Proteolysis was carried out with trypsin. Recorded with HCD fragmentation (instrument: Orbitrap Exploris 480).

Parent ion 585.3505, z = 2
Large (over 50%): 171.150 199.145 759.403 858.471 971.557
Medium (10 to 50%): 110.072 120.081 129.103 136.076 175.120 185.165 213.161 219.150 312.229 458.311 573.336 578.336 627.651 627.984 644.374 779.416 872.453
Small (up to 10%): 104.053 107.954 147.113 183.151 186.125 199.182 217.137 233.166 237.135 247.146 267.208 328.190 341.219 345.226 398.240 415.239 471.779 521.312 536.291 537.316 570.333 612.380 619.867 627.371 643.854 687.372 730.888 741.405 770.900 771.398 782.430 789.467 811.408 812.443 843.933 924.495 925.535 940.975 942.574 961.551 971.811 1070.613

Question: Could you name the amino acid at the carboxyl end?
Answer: Arginine, R.

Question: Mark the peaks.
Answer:
175.12 → y1+ +R
345.23 → y3+ +GL
458.31 → y4+ +I
573.34 → y5+ +D
644.37 → y6+ +A
759.40 → y7+ +D
858.47 → y8+ +V
971.56 → y9+ +L
199.15 → b2+ +VV
312.23 → b3+ +L
171.15 → a2+
185.17 → VL-CO internal
213.16 → VL internal
328.19 → LVD internal

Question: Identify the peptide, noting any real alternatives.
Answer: VVLVDADIGLR
Conf.: very strong, 99%